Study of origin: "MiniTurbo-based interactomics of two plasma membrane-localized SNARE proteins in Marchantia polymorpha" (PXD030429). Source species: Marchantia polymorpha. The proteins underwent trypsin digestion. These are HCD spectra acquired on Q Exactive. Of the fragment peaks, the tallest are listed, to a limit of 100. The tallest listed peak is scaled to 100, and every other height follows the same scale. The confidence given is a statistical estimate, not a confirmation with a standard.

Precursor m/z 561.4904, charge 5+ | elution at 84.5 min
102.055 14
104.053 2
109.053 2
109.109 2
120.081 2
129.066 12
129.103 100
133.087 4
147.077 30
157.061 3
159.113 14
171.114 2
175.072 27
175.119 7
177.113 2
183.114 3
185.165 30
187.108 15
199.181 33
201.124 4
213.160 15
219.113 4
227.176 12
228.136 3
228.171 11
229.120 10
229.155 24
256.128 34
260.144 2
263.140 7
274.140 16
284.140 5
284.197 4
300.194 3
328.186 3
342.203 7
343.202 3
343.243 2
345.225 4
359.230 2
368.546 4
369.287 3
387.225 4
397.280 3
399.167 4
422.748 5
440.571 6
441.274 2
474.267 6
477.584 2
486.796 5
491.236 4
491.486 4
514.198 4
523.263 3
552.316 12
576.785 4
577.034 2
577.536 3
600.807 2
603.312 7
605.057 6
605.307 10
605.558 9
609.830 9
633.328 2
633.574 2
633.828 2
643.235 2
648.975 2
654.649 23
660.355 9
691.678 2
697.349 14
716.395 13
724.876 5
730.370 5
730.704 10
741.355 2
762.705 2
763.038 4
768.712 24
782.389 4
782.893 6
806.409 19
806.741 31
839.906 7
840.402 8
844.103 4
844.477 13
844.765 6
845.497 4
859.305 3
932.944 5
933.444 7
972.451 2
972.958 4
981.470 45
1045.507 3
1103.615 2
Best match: SSVLLDVKPWDDETDMKKLEEAVR
Conf.: near certain, 99%
Monoisotopic mass: 2802.4110 Da | Mass error: +1.7 ppm | Intensity explained: 69% | Cleavages seen: 21 of 23 | Protein: Translation elongation factor EF1B beta/delta subunit guanine nucleotide exchange domain-containing protein (MARPO_0064s0033, A0A2R6WR75) | Protein positions: 156-179 | Organism: Marchantia polymorpha | Precursor neutral mass: 2802.416 Da
Marked peaks: immonium E (102.055), immonium M (104.053), a2 (147.077), b2-H2O (157.061), int(SV-CO) (159.113), int(AV) (171.114), b2 (175.072), y1 (175.119), int(VL-CO) (185.165), int(SV) (187.108), int(LL-CO) (199.181), int(LD-CO) (201.124), int(VL) (213.160), int(LL) (227.176), int(VK) (228.171), int(LD) (229.120), b3-H2O (256.128), int(MK) (260.144), b3 (274.140), int(PW) (284.140), int(SVL) (300.194), int(LDV) (328.186), int(LLD) (342.203), y3 (345.225), a4 (359.230), y9+++ (368.546), b4 (387.225), int(PWD) (399.167), y7++ (422.748), y11+++ (440.571), int(VLLD) (441.274), y4 (474.267), y8++ (486.796), int(PWDD) (514.198), y9++ (552.316), y5 (603.312), y10++ (609.830), int(PWDDE) (643.235), y16+++ (654.649), y11++ (660.355), y17+++ (697.349), y6 (716.395), y12++ (724.876), y18+++ (730.370), y18+++ isotope (730.704), y19+++ (768.712), y13++ (782.389), y13++ isotope (782.893), y20+++ (806.409), y20+++ isotope (806.741), y14++ (839.906), y14++ isotope (840.402), y21+++ (844.103), y15++ (932.944), y15++ isotope (933.444), y16-NH3++ (972.958), y16++ (981.470), y17++ (1045.507)